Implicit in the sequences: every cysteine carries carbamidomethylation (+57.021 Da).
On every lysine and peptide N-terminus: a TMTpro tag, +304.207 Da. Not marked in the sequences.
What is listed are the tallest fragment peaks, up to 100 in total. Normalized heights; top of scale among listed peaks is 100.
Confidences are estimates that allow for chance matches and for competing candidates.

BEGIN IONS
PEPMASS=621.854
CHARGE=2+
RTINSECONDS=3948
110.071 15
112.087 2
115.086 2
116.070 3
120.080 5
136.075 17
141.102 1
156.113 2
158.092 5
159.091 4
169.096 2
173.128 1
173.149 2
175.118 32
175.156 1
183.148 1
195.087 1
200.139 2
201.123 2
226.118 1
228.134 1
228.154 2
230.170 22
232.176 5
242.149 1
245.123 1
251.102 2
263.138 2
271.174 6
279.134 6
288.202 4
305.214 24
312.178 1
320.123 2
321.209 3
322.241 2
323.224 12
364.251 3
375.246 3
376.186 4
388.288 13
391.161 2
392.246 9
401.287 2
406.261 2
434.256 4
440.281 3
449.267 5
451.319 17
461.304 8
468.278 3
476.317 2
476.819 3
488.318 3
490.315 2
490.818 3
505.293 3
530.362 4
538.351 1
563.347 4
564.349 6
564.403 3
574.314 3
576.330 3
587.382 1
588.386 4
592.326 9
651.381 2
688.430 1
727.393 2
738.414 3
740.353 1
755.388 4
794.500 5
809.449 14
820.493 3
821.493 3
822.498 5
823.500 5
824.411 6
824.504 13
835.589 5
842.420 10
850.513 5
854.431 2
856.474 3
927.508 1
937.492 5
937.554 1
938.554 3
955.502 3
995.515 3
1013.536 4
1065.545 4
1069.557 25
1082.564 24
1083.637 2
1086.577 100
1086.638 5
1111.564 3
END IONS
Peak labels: {"y1 +R": 175.118, "y2 +I": 288.202, "y3 +L": 401.287, "y4 +S": 488.318, "y5 +Y": 651.381, "y6 +S": 738.414, "y7 +A": 809.449, "b1 +E": 434.256, "b2 +A": 505.293, "b3 +S": 592.326, "b4 +Y": 755.388, "b5 +S": 842.420, "b6 +L": 955.502, "y1-NH3": 158.092, "y2-NH3": 271.174, "b3-H2O": 574.314, "b5-H2O": 824.411, "b6-H2O": 937.492, "a1": 406.261, "a4": 727.393, "a6": 927.508, "imm. R-NH3": 112.087, "imm. Y": 136.075, "tag ion": 305.214}
Likeliest peptide: EASYSLIR
Est. probability: 99%
Cleavages seen: 7 of 7; Protein's organism: Mus musculus; Neutral mass: 1241.693 Da; Order taken from the database: none

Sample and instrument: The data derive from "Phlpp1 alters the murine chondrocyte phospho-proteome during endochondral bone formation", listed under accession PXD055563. Derived from Mus musculus. Conditions of this sample: material: chondrocytes; extract: total protein (unenriched); fraction: 01. Cleaved with trypsin. These spectra were measured on Orbitrap Fusion Lumos.